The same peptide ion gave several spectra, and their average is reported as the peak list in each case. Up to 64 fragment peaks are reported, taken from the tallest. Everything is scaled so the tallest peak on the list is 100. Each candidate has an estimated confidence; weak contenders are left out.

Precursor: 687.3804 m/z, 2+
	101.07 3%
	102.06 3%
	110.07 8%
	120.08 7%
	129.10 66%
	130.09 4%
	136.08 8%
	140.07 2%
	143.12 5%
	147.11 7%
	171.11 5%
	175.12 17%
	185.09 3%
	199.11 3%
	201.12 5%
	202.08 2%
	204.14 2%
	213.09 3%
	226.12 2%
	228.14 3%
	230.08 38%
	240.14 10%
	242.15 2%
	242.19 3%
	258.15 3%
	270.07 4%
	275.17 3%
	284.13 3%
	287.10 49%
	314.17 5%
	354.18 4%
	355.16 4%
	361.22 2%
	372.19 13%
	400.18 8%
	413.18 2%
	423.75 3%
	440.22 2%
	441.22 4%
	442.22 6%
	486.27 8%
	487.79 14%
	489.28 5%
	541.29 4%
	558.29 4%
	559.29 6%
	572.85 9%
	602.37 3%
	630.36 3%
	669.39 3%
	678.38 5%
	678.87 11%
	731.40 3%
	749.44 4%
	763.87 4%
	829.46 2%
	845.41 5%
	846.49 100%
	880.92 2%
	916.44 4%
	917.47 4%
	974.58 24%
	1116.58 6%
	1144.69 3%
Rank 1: NDGIKPFIQSVR
Posterior probability: 0.99
Alternatives: none close
PTMs: none
Calculated mass: 1372.7463 Da
Intensity explained: 62%
Residues the ladder does not order: S10-V11
Peak annotations:
	101.07 3% "Q immonium"
	102.06 3% "n/a"
	110.07 8% "n/a"
	120.08 7% "F immonium"
	129.10 66% "n/a"
	130.09 4% "n/a"
	136.08 8% "n/a"
	140.07 2% "n/a"
	143.12 5% "GI-CO internal"
	147.11 7% "n/a"
	171.11 5% "GI internal"
	175.12 17% "y1"
	185.09 3% "n/a"
	199.11 3% "n/a"
	201.12 5% "n/a"
	202.08 2% "a2"
	204.14 2% "n/a"
	213.09 3% "n/a"
	226.12 2% "n/a"
	228.14 3% "n/a"
	230.08 38% "b2"
	240.14 10% "n/a"
	242.15 2% "IQ internal"
	242.19 3% "IK internal"
	258.15 3% "n/a"
	270.07 4% "b3-NH3"
	275.17 3% "n/a"
	284.13 3% "n/a"
	287.10 49% "b3"
	314.17 5% "n/a"
	354.18 4% "n/a"
	355.16 4% "n/a"
	361.22 2% "y3"
	372.19 13% "a4"
	400.18 8% "b4"
	413.18 2% "n/a"
	423.75 3% "y7++"
	440.22 2% "n/a"
	441.22 4% "n/a"
	442.22 6% "n/a"
	486.27 8% "PFIQ internal"
	487.79 14% "y8++"
	489.28 5% "y4"
	541.29 4% "n/a"
	558.29 4% "n/a"
	559.29 6% "n/a"
	572.85 9% "y10++"
	602.37 3% "y5"
	630.36 3% "y11++"
	669.39 3% "n/a"
	678.38 5% "precursor-H2O++"
	678.87 11% "precursor-NH3++"
	731.40 3% "n/a"
	749.44 4% "y6"
	763.87 4% "n/a"
	829.46 2% "y7-NH3"
	845.41 5% "n/a"
	846.49 100% "y7"
	880.92 2% "n/a"
	916.44 4% "n/a"
	917.47 4% "n/a"
	974.58 24% "y8"
	1116.58 6% "n/a"
	1144.69 3% "y10"

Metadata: Source species: Escherichia coli. Frag. method: HCD.